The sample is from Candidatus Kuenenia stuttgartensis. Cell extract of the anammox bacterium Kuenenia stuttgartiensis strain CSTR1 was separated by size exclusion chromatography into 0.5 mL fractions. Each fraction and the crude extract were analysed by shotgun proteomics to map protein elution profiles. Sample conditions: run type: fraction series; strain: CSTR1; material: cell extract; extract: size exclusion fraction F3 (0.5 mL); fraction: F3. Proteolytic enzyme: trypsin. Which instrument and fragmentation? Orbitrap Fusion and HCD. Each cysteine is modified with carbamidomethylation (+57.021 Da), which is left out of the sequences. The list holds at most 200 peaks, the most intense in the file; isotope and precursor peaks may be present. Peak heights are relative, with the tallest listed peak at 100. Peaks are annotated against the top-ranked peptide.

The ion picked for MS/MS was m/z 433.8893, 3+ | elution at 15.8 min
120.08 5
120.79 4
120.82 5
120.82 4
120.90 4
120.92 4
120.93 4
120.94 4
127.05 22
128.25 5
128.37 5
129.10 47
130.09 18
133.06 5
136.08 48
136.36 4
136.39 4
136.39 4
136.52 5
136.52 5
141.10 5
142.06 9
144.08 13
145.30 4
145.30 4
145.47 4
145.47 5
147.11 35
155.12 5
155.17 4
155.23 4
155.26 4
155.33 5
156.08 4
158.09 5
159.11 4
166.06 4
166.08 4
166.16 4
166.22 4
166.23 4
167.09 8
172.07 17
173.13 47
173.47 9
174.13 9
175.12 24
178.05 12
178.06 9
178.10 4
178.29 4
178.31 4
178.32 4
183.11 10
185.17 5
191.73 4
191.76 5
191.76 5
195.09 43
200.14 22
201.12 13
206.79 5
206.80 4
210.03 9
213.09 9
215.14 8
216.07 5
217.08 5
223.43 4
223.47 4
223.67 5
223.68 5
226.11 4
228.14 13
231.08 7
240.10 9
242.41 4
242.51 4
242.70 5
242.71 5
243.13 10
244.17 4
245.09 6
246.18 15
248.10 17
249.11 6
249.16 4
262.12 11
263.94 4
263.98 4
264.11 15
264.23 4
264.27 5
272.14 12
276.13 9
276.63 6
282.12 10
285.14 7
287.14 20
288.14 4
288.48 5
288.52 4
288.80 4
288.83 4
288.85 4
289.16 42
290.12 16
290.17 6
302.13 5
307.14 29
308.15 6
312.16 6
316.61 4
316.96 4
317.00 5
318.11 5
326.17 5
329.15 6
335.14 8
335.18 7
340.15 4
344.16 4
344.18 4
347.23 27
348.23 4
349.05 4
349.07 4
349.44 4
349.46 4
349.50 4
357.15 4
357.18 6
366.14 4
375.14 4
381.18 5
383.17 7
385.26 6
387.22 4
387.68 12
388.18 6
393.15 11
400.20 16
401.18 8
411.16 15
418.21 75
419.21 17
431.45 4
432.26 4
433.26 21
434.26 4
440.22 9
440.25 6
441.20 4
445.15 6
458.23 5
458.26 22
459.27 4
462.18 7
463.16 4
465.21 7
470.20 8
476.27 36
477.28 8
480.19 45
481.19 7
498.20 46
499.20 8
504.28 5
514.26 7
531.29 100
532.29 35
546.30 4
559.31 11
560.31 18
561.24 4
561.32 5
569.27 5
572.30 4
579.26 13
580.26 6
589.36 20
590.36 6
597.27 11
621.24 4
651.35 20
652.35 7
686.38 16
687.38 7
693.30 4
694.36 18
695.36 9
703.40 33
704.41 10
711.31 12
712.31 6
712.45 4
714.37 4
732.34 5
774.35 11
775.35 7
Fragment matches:
y_1 +K	147.11
y_2 +V	246.18
y_3 +T	347.23
y_4 +E	476.27
y_5 +I	589.36
y_6 +N	703.40
b_2 +GH	195.09
b_3 +S	282.12
b_4 +E	411.16
b_5 +S	498.20
b_6 +V	597.27
b_7 +N	711.31
y_1-H2O	129.10
y_1-NH3	130.09
y_4-H2O	458.26
y_6-NH3	686.38
b_3-H2O	264.11
b_4-H2O	393.15
b_5-H2O	480.19
b_6-H2O	579.26
b_7-H2O	693.30
a_2	167.09
a_4	383.17
a_5	470.20
a_6	569.27
int. IET-H2O	326.17
int. IET	344.18
int. NIE	357.18
int. NIET	458.23
y_3 iso1	348.23
y_4-H2O iso1	459.27
y_4 iso1	477.28
b_5-H2O iso1	481.19
b_5 iso1	499.20
b_6-H2O iso1	580.26
y_5 iso1	590.36
y_6-NH3 iso1	687.38
y_6 iso1	704.41
b_7 iso1	712.31
Possible peptides:
#1 GHSESVNIETVK | confident, 99%
PTMs: none; Formula: C54H90N16O21; Monoisotopic mass: 1298.6466 Da; Precursor error: -0.4 ppm; Backbone bonds with an ion: 10 of 11; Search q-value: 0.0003; From protein: Aspartate-semialdehyde dehydrogenase (asd, Q1Q2L9); Taxon: Kuenenia stuttgartiensis; Order not shown by the fragments: G1-H2